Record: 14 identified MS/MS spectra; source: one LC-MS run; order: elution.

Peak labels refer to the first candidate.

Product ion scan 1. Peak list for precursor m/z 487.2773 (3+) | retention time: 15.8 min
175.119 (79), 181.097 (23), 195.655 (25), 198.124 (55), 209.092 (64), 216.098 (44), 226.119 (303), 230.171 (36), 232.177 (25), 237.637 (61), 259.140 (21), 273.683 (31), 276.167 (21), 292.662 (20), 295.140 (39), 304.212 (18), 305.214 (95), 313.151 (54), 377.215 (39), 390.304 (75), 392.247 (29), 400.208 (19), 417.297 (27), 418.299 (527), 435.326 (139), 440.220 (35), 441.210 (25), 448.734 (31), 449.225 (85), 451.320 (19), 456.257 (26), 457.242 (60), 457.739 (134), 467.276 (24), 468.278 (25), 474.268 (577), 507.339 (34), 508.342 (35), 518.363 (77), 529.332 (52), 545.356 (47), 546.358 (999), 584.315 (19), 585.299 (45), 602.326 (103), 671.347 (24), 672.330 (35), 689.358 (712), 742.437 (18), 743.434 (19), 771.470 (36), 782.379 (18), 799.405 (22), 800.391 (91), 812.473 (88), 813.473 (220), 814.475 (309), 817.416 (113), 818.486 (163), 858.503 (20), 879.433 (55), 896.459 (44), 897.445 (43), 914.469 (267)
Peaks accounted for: 546.358 b(2); 689.358 y(6); 474.268 y(4); 418.299 b(1); 226.119 internal QP; 914.469 y(8); 457.739 y(8) 2+; 817.416 y(7); 602.326 y(5); 305.214 whole tag; 800.391 y(7)-NH3; 449.225 y(8)-NH3 2+; 175.119 y(1); 518.363 a(2); 390.304 a(1); 237.637 y(4) 2+; 457.242 y(4)-NH3; 198.124 internal QP-CO; 313.151 internal PQS; 529.332 b(2)-NH3; 585.299 y(5)-NH3; 216.098 internal QS; 896.459 y(8)-H2O; 897.445 y(8)-NH3; 295.140 internal PQS-H2O; 377.215 y(3); 771.470 b(4); 672.330 y(6)-NH3; 448.734 y(8)-H2O 2+; 456.257 y(4)-H2O; 441.210 internal QPQS; 671.347 y(6)-H2O; 799.405 y(7)-H2O; 276.167 y(2); 259.140 y(2)-NH3; 292.662 y(5)-H2O 2+; 858.503 b(5); 584.315 y(5)-H2O; 400.208 y(7)-H2O 2+
Rank 1: [TMTpro]-LQPQSQPTTR (0.99)

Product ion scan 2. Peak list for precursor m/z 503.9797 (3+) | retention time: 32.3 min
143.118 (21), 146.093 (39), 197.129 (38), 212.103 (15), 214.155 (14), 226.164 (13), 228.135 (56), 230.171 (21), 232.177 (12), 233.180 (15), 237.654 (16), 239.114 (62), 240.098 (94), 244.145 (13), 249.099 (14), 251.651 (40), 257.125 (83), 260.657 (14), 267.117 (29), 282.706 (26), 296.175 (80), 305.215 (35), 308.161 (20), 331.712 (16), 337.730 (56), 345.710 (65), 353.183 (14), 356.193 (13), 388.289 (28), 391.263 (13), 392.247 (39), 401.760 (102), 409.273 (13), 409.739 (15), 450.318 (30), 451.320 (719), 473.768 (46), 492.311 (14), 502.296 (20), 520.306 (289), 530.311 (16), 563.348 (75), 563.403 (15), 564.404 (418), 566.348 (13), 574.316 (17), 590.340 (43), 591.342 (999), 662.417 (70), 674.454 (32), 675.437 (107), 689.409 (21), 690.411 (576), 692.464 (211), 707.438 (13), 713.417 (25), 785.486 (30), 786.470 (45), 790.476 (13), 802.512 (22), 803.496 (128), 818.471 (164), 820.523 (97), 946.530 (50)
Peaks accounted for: 591.342 b(3); 451.320 y(1); 690.411 b(4); 564.404 y(2); 520.306 b(2); 692.464 y(3); 818.471 b(5); 803.496 y(4)-NH3; 675.437 y(3)-NH3; 820.523 y(4); 257.125 internal QQ; 563.348 a(3); 662.417 a(4); 228.135 internal VQ; 946.530 b(6); 392.247 b(1); 305.215 whole tag; 674.454 y(3)-H2O; 282.706 y(2) 2+; 802.512 y(4)-H2O; 502.296 b(2)-H2O; 574.316 b(3)-NH3; 492.311 a(2); 226.164 y(1) 2+; 356.193 internal VQQ; 790.476 a(5)
Rank 1: [TMTpro]-SQAVQQLK[TMTpro] (0.99)

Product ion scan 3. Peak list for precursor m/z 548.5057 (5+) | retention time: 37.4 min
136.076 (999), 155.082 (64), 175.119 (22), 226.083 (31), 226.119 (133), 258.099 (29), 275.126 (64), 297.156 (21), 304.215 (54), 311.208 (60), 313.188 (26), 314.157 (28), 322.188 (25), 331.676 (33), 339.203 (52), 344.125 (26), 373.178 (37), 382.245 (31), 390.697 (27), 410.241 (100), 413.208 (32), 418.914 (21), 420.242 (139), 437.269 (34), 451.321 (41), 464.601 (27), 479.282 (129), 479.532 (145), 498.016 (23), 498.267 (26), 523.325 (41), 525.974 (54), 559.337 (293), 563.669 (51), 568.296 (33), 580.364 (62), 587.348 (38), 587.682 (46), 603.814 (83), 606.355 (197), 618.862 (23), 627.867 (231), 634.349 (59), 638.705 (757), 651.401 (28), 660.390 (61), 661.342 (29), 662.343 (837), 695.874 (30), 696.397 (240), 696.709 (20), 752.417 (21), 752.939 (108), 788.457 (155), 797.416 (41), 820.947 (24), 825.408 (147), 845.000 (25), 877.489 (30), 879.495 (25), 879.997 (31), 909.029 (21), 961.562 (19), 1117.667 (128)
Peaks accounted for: 136.076 Imm-Y; 662.343 b(3); 638.705 y(15) 3+; 559.337 y(7) 2+; 696.397 y(9) 2+; 627.867 y(8) 2+; 606.355 y(14) 3+; 788.457 y(11) 2+; 825.408 b(4); 420.242 b(1); 226.119 internal PGA; 1117.667 y(7); 752.939 y(10) 2+; 410.241 internal PGAIA; 275.126 internal HH; 155.082 internal PG; 634.349 a(3); 525.974 y(11) 3+; 304.215 y(2) 2+; 339.203 internal PGAI; 563.669 y(12) 3+; 587.682 y(13) 3+ 13C; 523.325 internal PGAIAI; 797.416 a(4); 587.348 y(13) 3+; 464.601 y(9) 3+; 313.188 internal GAIA; 845.000 y(12) 2+; 322.188 internal AIH; 618.862 y(8)-H2O 2+; 175.119 y(1); 909.029 y(14) 2+; 418.914 y(8) 3+
Rank 1: [TMTpro]-DQNYPGAIAIHHPNVAEK[TMTpro]R (0.99)

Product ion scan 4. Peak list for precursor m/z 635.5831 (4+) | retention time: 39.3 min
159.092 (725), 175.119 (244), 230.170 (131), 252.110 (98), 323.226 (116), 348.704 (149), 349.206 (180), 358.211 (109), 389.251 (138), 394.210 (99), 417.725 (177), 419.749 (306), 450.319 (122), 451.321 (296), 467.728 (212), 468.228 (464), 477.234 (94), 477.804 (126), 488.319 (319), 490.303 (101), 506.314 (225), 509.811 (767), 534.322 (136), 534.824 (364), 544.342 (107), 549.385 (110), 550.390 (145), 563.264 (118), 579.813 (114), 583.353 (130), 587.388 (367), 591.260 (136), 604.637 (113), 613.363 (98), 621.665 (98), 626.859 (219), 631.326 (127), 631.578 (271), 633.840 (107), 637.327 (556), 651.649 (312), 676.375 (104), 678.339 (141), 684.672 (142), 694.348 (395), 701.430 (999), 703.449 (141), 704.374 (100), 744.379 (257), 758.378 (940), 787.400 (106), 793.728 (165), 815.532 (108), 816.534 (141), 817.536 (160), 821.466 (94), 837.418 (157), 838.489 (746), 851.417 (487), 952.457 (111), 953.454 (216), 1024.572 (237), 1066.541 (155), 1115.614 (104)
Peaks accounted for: 701.430 y(6); 758.378 b(11) 2+; 838.489 y(7); 159.092 Imm-W; 637.327 b(9) 2+; 851.417 b(12) 2+; 694.348 b(10) 2+; 587.388 y(5); 488.319 y(4); 651.649 b(14) 3+; 419.749 y(7) 2+; 631.578 prec-NH3 4+ 13C; 175.119 y(1); 1024.572 y(8); 417.725 b(5) 2+; 684.672 b(15) 3+; 678.339 b(4); 389.251 y(3); 631.326 prec-NH3 4+; 579.813 b(8) 2+; 633.840 y(10) 2+; 252.110 internal HN; 821.466 y(7)-NH3
Rank 1: [TMTpro]-GNSDRPLNDNQWHNVVITR (0.99)

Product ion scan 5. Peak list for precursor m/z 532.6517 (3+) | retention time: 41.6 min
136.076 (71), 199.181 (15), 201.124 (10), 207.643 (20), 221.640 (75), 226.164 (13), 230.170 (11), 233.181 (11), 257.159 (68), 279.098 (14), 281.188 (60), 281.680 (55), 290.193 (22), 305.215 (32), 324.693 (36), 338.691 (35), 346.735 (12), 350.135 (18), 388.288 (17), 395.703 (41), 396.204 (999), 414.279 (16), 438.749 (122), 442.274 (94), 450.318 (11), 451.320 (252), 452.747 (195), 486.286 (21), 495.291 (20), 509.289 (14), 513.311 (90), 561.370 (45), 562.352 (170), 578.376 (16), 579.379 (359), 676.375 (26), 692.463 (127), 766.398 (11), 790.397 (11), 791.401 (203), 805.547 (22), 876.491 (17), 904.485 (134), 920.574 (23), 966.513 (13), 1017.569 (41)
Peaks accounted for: 396.204 b(4) 2+; 579.379 y(2); 451.320 y(1); 791.401 b(4); 452.747 b(5) 2+; 562.352 y(2)-NH3; 904.485 b(5); 692.463 y(3); 442.274 b(1); 513.311 b(2); 221.640 b(1) 2+; 136.076 Imm-Y; 257.159 b(2) 2+; 281.680 y(2)-NH3 2+; 561.370 y(2)-H2O; 1017.569 b(6); 338.691 b(3) 2+; 305.215 whole tag; 676.375 b(3); 920.574 y(5); 805.547 y(4); 290.193 y(2) 2+; 350.135 internal AYD; 876.491 a(5); 414.279 a(1); 509.289 b(6) 2+; 279.098 internal YD; 226.164 y(1) 2+; 346.735 y(3) 2+
Rank 1: [TMTpro]-HAYDLIQK[TMTpro] (0.99)

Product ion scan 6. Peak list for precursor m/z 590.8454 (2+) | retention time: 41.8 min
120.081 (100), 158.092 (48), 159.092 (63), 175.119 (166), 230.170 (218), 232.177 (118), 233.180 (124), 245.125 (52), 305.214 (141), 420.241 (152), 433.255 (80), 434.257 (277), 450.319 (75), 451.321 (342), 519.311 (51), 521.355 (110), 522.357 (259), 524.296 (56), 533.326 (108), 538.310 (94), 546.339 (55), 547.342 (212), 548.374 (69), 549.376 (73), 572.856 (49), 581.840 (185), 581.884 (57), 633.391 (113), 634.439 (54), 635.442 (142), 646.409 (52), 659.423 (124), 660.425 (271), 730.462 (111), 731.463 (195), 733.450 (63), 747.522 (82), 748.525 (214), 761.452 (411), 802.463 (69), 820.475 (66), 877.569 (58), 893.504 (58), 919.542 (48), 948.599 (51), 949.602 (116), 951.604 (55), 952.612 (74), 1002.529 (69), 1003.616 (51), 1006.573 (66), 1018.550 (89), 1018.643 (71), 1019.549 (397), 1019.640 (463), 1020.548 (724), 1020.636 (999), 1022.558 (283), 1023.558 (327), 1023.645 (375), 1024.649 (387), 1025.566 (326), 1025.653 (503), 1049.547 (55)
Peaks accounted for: 761.452 y(7); 581.840 prec-H2O 2+; 175.119 y(1); 420.241 b(1); 305.214 whole tag; 533.326 b(2); 802.463 b(5)-H2O; 820.475 b(5); 1006.573 b(7); 245.125 y(2)-NH3; 646.409 b(3); 919.542 b(6); 158.092 y(1)-NH3
Rank 1: [TMTpro]-DLLSSVSR (0.85)

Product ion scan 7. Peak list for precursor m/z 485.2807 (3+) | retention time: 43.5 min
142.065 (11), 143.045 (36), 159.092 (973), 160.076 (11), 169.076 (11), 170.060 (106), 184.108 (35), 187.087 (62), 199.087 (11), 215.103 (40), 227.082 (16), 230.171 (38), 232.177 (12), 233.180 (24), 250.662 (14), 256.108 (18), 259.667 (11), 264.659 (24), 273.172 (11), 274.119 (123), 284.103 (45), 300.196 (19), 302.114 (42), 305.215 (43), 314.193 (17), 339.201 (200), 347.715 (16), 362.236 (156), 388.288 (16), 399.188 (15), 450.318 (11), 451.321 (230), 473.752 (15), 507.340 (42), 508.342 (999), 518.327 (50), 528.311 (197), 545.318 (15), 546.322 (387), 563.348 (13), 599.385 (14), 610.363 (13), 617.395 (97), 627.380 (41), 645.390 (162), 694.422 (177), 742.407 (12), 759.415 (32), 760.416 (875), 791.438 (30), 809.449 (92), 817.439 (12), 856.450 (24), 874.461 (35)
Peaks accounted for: 508.342 y(2); 159.092 Imm-W; 760.416 b(5); 546.322 b(3); 451.321 y(1); 339.201 y(3)-NH3 2+; 528.311 b(3)-H2O; 694.422 y(3); 645.390 b(4); 362.236 b(1); 274.119 internal DW-CO; 617.395 a(4); 809.449 y(4); 518.327 a(3); 305.215 whole tag; 302.114 internal DW; 627.380 b(4)-H2O; 215.103 internal VD; 791.438 y(4)-H2O; 347.715 y(3) 2+; 399.188 internal PSVD; 742.407 b(5)-H2O
Rank 1: [TMTpro]-GPSVDWGK[TMTpro] (0.99)

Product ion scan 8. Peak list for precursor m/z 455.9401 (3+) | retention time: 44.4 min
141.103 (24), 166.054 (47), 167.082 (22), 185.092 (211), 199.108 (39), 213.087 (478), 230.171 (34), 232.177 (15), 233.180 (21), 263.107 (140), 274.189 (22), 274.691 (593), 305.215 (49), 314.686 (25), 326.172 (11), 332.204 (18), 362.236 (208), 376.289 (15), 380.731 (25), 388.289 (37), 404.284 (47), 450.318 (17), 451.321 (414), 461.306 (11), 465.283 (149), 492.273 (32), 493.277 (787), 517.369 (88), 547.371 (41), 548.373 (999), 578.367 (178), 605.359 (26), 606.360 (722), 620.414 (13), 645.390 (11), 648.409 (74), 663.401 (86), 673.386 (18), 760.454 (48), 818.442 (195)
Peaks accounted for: 548.373 y(2); 493.277 b(2); 606.360 b(3); 274.691 y(2) 2+; 213.087 internal PD; 451.321 y(1); 185.092 internal PD-CO; 362.236 b(1); 818.442 b(5); 578.367 a(3); 465.283 a(2); 663.401 y(3); 305.215 whole tag; 760.454 y(4); 380.731 y(4) 2+; 332.204 y(3) 2+; 645.390 y(3)-H2O; 326.172 internal LPD
Rank 1: [TMTpro]-GMLPDPK[TMTpro] (0.99)

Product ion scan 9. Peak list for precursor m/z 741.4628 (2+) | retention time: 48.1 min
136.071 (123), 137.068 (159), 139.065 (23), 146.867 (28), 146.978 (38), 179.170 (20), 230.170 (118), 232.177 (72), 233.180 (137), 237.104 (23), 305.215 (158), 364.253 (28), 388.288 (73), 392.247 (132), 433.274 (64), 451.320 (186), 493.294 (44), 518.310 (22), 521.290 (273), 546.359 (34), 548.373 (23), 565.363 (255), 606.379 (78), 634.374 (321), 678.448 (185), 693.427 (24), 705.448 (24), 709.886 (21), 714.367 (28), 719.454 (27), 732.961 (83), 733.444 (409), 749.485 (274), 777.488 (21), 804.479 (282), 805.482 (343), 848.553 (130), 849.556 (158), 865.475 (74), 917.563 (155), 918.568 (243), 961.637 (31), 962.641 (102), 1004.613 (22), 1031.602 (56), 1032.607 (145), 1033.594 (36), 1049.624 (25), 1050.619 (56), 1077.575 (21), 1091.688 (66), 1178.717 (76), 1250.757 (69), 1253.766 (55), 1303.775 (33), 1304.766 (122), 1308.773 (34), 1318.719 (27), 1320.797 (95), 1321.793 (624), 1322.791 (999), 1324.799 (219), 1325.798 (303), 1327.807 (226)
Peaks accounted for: 733.444 b(4); 634.374 b(3); 804.479 b(5); 749.485 y(4); 521.290 b(2); 565.363 y(2); 451.320 y(1); 678.448 y(3); 305.215 whole tag; 917.563 b(6); 392.247 b(1); 848.553 y(5); 606.379 a(3); 1031.602 b(7); 493.294 a(2); 961.637 y(6); 364.253 a(1); 705.448 a(4)
Rank 1: [TMTpro]-SEIVALNK[TMTpro] (0.99)

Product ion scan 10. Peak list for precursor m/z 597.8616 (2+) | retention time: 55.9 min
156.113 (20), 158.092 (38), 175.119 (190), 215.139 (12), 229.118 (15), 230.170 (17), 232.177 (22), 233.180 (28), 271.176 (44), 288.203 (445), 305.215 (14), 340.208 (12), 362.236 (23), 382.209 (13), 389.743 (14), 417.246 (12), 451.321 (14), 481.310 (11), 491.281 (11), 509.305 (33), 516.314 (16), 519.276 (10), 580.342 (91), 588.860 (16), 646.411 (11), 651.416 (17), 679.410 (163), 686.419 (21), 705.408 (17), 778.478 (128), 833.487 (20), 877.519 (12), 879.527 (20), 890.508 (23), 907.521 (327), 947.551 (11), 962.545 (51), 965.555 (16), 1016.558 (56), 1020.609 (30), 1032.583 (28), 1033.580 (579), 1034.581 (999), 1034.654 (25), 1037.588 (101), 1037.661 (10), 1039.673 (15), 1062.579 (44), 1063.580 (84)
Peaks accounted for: 288.203 y(2); 907.521 b(6); 175.119 y(1); 679.410 b(4); 778.478 b(5); 580.342 b(3); 271.176 y(2)-NH3; 158.092 y(1)-NH3; 509.305 b(2); 1020.609 b(7); 362.236 b(1); 686.419 y(6); 833.487 y(7); 879.527 a(6); 651.416 a(4); 588.860 prec-H2O 2+; 516.314 y(4); 229.118 internal VE; 305.215 whole tag; 417.246 y(3); 481.310 a(2)
Rank 1: [TMTpro]-GFAVVEIR (0.99)

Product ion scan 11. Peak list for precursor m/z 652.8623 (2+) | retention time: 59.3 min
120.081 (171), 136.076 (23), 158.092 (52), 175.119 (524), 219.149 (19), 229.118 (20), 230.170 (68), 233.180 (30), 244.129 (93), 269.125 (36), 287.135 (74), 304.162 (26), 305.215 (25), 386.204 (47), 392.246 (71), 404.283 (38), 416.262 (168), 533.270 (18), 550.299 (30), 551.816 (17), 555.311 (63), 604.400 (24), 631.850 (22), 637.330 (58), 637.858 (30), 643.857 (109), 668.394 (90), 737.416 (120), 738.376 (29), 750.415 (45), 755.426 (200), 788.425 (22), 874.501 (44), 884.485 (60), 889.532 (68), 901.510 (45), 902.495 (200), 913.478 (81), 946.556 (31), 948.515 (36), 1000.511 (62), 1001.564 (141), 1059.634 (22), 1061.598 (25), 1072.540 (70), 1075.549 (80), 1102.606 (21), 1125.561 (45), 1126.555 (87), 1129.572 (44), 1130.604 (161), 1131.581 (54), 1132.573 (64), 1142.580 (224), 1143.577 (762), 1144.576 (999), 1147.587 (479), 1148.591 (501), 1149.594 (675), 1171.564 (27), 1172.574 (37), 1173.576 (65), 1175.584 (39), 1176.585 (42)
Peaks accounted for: 175.119 y(1); 755.426 b(4); 902.495 b(5); 120.081 Imm-F; 1130.604 b(7); 1001.564 b(6); 737.416 b(4)-H2O; 643.857 prec-H2O 2+; 668.394 b(3); 913.478 y(7); 287.135 y(2)-NH3; 392.246 b(1); 555.311 b(2); 884.485 b(5)-H2O; 637.330 y(5); 158.092 y(1)-NH3; 386.204 y(3)-NH3; 750.415 y(6); 874.501 a(5); 550.299 y(4); 304.162 y(2); 305.215 whole tag; 136.076 Imm-Y; 1102.606 a(7); 533.270 y(4)-NH3
Rank 1: [TMTpro]-SYLSFVER (0.99)

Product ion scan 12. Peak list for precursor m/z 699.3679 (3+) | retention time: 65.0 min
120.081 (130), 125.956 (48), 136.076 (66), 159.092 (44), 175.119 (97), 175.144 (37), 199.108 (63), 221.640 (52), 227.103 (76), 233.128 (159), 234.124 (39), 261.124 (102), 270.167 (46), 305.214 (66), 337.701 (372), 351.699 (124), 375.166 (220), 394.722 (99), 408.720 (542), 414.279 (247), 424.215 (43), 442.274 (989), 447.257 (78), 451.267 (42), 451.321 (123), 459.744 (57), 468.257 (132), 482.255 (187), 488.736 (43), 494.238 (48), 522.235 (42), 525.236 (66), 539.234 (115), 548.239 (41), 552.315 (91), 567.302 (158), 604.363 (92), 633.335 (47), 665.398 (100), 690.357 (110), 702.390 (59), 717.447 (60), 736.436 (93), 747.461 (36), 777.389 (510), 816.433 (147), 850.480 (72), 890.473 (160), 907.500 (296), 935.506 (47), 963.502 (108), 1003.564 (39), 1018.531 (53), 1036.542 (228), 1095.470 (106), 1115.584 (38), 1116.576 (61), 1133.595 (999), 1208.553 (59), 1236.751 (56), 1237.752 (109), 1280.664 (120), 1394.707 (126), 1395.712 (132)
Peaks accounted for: 1133.595 y(10); 442.274 b(1); 408.720 b(4) 2+; 907.500 y(8); 414.279 a(1); 1036.542 y(9); 375.166 internal PYN; 482.255 b(5) 2+; 890.473 y(8)-NH3; 233.128 internal PY-CO; 567.302 y(10) 2+; 816.433 b(4); 1395.712 y(12) 13C; 120.081 Imm-F; 1394.707 y(12); 351.699 b(3) 2+; 1280.664 y(11); 963.502 b(5); 261.124 internal PY; 665.398 y(5); 175.119 y(1); 736.436 y(6); 552.315 y(4); 227.103 internal PE; 850.480 y(7); 305.214 whole tag; 136.076 Imm-Y; 199.108 internal PE-CO; 1116.576 y(10)-NH3; 702.390 b(3); 1018.531 y(9)-H2O; 221.640 b(1) 2+; 935.506 a(5); 270.167 b(2) 2+; 522.235 internal PYNF; 451.267 y(3); 1115.584 y(10)-H2O
Rank 1: [TMTpro]-HPYNFPEGNALTYIR (0.99)

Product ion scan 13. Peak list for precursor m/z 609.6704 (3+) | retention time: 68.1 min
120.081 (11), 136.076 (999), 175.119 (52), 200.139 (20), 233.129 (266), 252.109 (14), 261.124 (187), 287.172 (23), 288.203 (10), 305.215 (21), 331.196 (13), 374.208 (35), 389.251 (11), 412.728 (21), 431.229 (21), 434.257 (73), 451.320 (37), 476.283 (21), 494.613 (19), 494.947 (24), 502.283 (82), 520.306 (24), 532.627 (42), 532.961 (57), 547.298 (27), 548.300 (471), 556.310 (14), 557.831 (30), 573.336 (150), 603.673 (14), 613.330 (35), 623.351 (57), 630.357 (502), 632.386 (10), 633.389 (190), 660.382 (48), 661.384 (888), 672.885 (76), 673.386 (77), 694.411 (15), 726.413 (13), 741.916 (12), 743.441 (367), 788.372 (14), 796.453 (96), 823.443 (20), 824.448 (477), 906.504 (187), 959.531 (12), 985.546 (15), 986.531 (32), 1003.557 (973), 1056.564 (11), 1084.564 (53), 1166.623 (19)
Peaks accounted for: 136.076 Imm-Y; 1003.557 y(9); 661.384 b(3); 630.357 y(6); 824.448 b(4); 548.300 b(2); 743.441 y(7); 233.129 internal YP-CO; 633.389 a(3); 261.124 internal YP; 906.504 y(8); 573.336 y(5); 796.453 a(4); 502.283 y(9) 2+; 434.257 b(1); 1084.564 b(6); 175.119 y(1); 374.208 internal LYP; 613.330 y(6)-NH3; 986.531 y(9)-NH3; 520.306 a(2); 287.172 y(5) 2+; 305.215 whole tag; 476.283 y(4); 431.229 internal PYLG; 1166.623 y(10); 985.546 y(9)-H2O; 556.310 y(5)-NH3; 603.673 prec-H2O 3+; 726.413 y(7)-NH3; 389.251 y(3); 1056.564 a(6); 288.203 y(2)
Rank 1: [TMTpro]-ENLYPYLGPSTLR (0.99)

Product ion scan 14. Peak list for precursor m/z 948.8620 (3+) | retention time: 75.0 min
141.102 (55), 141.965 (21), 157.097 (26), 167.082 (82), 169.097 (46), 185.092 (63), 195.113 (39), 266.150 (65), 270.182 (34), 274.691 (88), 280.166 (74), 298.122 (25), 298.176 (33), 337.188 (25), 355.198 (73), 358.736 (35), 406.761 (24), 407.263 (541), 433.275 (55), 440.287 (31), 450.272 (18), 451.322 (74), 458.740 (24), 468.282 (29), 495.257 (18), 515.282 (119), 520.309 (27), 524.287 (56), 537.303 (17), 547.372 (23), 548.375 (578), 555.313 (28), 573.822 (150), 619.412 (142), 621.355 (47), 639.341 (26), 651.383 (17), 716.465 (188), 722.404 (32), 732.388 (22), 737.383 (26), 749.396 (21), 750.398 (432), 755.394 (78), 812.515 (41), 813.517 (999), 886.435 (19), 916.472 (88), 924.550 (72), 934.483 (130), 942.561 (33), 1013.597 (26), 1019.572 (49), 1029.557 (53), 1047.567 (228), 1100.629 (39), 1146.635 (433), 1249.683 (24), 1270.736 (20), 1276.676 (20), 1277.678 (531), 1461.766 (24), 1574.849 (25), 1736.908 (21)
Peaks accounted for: 813.517 y(5); 548.375 y(2); 407.263 y(5) 2+; 1277.678 b(9); 1146.635 b(8); 750.398 b(4); 1047.567 b(7); 716.465 y(4); 619.412 y(3); 934.483 b(6); 916.472 b(6)-H2O; 274.691 y(2) 2+; 167.082 internal PS-H2O; 451.322 y(1); 280.166 internal PSI-H2O; 355.198 internal PSIG; 924.550 y(6)-H2O; 266.150 internal PPA; 185.092 internal PS; 433.275 b(1); 141.102 internal PA-CO; 1029.557 b(7)-H2O; 1019.572 a(7); 621.355 b(3); 169.097 internal PA; 1100.629 y(8); 195.113 internal PP; 358.736 y(4) 2+; 298.176 internal PSI; 942.561 y(6); 722.404 a(4); 468.282 internal PSIGL; 555.313 internal PSIGLS; 520.309 b(2); 157.097 internal PS-CO; 1013.597 y(7); 1574.849 b(12); 1249.683 a(9); 1461.766 b(11); 732.388 b(4)-H2O; 1270.736 y(10)
Rank 1: [TMTpro]-QSTEPSIVMPSIGLSAEPPAPK[TMTpro] (0.99)

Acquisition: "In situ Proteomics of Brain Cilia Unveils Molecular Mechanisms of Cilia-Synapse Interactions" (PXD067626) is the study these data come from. The sample originates from Mus musculus. Sample details: extract: streptavidin-enriched biotinylated proteins; fraction: fraction 7. Protein digestion was performed with trypsin. How were the ions fragmented? By HCD.